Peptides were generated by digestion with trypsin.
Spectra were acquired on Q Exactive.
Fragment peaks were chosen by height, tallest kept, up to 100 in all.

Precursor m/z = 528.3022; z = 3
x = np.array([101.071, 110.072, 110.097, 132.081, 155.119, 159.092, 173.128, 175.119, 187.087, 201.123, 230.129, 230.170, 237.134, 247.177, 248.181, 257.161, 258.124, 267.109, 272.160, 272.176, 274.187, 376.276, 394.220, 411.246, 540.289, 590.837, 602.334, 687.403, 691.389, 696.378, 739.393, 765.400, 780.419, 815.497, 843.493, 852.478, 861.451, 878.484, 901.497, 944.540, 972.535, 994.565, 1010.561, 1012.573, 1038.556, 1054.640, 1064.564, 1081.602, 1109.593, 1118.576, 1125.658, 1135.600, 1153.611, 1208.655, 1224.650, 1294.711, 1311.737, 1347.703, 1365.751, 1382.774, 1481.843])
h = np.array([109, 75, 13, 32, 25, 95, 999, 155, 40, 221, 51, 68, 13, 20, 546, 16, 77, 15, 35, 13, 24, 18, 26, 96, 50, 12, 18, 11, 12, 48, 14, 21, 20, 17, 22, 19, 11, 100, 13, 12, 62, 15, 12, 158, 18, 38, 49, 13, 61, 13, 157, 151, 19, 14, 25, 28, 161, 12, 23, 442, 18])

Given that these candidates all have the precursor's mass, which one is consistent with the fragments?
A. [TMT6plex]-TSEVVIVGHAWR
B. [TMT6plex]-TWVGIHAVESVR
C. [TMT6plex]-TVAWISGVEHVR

Candidate C. Ion matches (b and y): 1 for A, 3 for B and 8 for C.

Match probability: 0.99
What each peak is: {"imm. H": 110.072, "imm. W": 159.092, "y1": 175.119, "cleaved tag": 230.170, "y2-NH3": 257.161, "y2": 274.187, "y3-NH3": 394.220, "y3": 411.246, "y4": 540.289, "b4": 687.403, "y6": 696.378, "y7-H2O": 765.400, "y8-H2O": 878.484, "b7": 944.540, "y9-H2O": 1064.564, "y10-H2O": 1135.600, "y10": 1153.611}